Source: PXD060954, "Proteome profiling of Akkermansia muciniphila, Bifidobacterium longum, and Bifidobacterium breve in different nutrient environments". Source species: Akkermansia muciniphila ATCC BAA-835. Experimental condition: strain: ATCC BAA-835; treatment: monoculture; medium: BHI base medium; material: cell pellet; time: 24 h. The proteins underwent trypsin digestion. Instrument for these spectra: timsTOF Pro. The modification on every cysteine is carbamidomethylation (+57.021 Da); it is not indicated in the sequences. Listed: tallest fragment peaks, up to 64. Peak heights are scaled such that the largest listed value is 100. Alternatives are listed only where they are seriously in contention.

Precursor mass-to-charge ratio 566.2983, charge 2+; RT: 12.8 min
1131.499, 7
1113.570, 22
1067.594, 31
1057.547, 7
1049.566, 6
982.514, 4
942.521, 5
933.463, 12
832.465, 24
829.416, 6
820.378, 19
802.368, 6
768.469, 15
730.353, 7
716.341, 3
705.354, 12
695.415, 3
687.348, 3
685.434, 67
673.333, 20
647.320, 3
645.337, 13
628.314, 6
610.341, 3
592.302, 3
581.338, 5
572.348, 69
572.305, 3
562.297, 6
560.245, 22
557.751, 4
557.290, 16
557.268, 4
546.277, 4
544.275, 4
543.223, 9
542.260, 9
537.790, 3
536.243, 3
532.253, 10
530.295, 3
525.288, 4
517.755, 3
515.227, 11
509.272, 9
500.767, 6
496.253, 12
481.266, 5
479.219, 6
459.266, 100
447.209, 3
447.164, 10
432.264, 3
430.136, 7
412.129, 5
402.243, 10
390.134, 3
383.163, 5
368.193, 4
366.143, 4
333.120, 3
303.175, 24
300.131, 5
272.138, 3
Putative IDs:
  GGGQM[Oxidation]LIGVAGR - 99%
PTMs: oxidation on M5
Theoretical neutral mass: 1130.5866 Da
Precursor error: -4.0 ppm
Matched intensity: 66%
Cleavages seen: 8 of 11
Species: Akkermansia muciniphila
Neutral mass: 1130.582 Da
Ions assigned: b4 (300.131), y3 (303.175), internal GQM[Oxidation] (333.120), b5-CH4SO (383.163), y4 (402.243), b5-NH3 (430.136), b5 (447.164), y5 (459.266), b6-CH4SO (496.253), y10-NH3²⁺ (500.767), y10²⁺ (509.272), a6 (532.253), y11²⁺ (537.790), b6-NH3 (543.223), precursor-H2O²⁺ (557.290), b6 (560.245), y6 (572.348), a7 (645.337), b7 (673.333), y7 (685.434), b8 (730.353), y8-CH4SO (768.469), b9 (829.416), y8 (832.465), y11-NH3 (1057.547)